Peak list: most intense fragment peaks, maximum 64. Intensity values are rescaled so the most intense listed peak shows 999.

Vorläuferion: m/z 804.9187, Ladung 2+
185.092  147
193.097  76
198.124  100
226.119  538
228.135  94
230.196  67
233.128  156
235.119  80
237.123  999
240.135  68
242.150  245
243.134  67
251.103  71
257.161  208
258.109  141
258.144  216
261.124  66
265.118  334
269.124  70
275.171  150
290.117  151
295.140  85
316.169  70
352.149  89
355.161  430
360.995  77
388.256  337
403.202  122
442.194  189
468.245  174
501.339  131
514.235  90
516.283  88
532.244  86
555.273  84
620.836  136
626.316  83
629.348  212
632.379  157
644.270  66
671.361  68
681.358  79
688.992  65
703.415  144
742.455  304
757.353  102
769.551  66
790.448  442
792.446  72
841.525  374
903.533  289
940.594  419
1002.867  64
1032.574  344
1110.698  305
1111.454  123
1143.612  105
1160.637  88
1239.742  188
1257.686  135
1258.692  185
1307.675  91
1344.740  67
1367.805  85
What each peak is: 275.171: y(2), 388.256: y(3), 501.339: y(4), 632.379: y(5), 703.415: y(6), 790.448: y(7), 903.533: y(8), 1032.574: y(9), 1160.637: y(10), 1257.686: y(11), 629.348: y(11)^2, 265.118: b(2), 352.149: b(3), 257.161: y(2)-18, 258.144: y(2)-17, 1143.612: y(10)-17, 620.836: y(11)-17^2, 237.123: a(2), 290.117: int SAM, 316.169: int AMI, 355.161: int PQE, 403.202: int ISAM, 442.194: int SPQE, 468.245: int PQEI, 555.273: int PQEIS, 626.316: int PQEISA, 1258.692: y(11) 13C
Hits:
1. TYSPQEISAMILQK, 0.99
Mods: none; Formula: C71H117N17O23S; Theoretical neutral mass: 1607.8229 Da; Intensity explained: 55%; Protein match: Chaperone protein DnaK (dnaK, Q8KEP3); Residues: 106-119; Residues whose order the peaks leave open: T1-Y2, Q13-K14

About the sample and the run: Species of origin: Chlorobaculum tepidum TLS. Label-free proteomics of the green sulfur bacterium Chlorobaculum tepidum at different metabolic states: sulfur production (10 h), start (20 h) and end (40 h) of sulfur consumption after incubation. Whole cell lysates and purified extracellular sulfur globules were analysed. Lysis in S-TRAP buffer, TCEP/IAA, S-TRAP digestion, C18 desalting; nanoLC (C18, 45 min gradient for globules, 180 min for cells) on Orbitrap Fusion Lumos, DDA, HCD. Conditions of this sample: material: whole cell lysate; time: 40 hours post incubation. Proteolytic enzyme: trypsin. Fragmentation used: HCD.